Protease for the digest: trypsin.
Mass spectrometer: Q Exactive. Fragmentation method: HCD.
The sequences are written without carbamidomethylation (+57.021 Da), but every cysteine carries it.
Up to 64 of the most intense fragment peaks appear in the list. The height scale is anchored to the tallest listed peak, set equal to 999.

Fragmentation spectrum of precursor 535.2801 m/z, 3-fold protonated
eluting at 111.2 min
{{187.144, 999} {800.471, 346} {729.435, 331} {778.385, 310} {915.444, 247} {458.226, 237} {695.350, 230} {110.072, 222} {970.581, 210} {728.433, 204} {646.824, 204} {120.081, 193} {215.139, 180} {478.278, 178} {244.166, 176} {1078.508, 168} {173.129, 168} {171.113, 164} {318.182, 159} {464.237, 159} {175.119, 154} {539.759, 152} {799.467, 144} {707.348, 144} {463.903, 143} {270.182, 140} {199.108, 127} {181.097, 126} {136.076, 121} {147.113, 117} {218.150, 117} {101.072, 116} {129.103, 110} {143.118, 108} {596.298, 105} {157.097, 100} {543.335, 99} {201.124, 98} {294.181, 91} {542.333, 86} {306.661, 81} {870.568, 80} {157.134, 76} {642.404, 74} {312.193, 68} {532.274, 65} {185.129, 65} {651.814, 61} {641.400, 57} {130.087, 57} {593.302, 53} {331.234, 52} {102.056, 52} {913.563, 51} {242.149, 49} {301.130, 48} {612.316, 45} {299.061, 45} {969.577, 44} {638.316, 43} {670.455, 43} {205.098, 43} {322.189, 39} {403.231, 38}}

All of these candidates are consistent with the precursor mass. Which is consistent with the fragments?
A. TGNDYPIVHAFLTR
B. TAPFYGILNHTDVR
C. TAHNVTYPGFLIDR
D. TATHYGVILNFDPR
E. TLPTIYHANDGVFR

Pick E, TLPTIYHANDGVFR. b and y ions matched to peaks: 1 for A, 1 for B, 2 for C, 1 for D and 15 for E.

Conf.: confident, 99%
Explained peaks: [(110.072, "immonium H"), (120.081, "immonium F"), (129.103, "int GV-CO"), (136.076, "immonium Y"), (157.097, "int GV"), (171.113, "int PT-CO"), (175.119, "y1"), (181.097, "int PT-H2O"), (187.144, "a2"), (199.108, "int PT"), (215.139, "b2"), (294.181, "b3-H2O"), (301.130, "int YH"), (312.193, "b3"), (322.189, "y2"), (458.226, "y8++"), (463.903, "y12+++"), (464.237, "y12+++ iso1"), (478.278, "y4"), (539.759, "y9++"), (593.302, "y5"), (596.298, "y10++"), (612.316, "int PTIYH"), (638.316, "y11-NH3++"), (646.824, "y11++"), (695.350, "y12++"), (707.348, "y6"), (778.385, "y7"), (915.444, "y8"), (1078.508, "y9")]